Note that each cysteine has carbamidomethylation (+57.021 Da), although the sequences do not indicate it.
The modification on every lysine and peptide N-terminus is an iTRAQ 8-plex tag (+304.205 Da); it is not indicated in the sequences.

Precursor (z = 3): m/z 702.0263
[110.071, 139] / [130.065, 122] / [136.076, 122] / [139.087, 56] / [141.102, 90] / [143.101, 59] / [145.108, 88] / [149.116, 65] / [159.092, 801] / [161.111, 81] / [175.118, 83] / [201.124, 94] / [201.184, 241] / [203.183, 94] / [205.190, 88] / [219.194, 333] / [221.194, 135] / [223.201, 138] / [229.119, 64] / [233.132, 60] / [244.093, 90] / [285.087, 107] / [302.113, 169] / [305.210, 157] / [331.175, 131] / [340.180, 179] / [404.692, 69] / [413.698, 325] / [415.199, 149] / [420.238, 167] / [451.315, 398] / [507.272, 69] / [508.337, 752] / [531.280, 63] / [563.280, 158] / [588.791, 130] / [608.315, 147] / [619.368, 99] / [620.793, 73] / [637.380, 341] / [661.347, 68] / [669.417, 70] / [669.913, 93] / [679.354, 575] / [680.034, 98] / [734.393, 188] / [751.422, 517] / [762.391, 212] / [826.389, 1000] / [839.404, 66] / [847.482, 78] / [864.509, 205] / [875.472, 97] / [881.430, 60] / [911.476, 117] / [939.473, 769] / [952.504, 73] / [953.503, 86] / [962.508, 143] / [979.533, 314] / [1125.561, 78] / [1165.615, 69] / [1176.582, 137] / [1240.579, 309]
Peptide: DSTAM(ox)LWDLNEGK - near certain, 99%
Modifications: oxidation on M5 | Intensity explained: 69% | Bond coverage: 12 of 12 | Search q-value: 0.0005
Marked peaks: y1 +K (451.32), y2 +G (508.34), y3 +E (637.38), y4 +N (751.42), y5 +L (864.51), y6 +D (979.53), y7 +W (1165.62), b1 +D (420.24), b2 +S (507.27), b3 +T (608.32), b4 +A (679.35), b5 +M(ox) (826.39), b6 +L (939.47), b7 +W (1125.56), b8 +D (1240.58), y3-H2O (619.37), y4-NH3 (734.39), y5-NH3 (847.48), y6-NH3 (962.51), b4-H2O (661.35), b5-CH4SO (762.39), b6-CH4SO (875.47), b8-CH4SO (1176.58), a6 (911.48), int(DL-CO) (201.12), int(DL) (229.12), int(NE) (244.09), int(WD) (302.11), int(LWD) (415.20), Imm-W (159.09), whole tag (305.21)

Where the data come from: Derived from Phaeodactylum tricornutum. Recorded for this sample: material: cells. The digestion used trypsin. Note that the instrument was LTQ Orbitrap Velos.